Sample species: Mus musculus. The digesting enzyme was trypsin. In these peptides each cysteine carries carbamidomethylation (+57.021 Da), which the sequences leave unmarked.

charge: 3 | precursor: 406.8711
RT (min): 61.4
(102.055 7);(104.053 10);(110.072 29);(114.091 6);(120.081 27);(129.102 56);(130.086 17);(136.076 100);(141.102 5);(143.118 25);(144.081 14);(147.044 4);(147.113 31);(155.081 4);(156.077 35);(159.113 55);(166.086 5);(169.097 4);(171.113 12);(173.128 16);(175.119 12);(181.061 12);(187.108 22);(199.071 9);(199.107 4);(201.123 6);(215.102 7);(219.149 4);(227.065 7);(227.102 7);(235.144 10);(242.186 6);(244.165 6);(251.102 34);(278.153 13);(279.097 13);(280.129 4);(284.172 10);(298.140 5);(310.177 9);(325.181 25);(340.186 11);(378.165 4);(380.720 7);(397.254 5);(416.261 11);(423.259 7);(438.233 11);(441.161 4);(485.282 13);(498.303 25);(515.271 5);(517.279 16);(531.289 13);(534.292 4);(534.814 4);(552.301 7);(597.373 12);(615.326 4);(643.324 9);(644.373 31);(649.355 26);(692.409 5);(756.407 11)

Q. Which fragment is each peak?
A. a(1) 102.055, immonium H 110.072, immonium Y 136.076, y(1) 156.077, b(2)-H2O 227.065, y(2) 284.172, VDY internal 378.165, y(6)++ 380.720, y(3) 397.254, y(7)++ 438.233, b(4)-H2O 441.161, y(4) 498.303, y(5) 597.373

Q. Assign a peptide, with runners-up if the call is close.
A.
1. EDVDYVTLKH - very high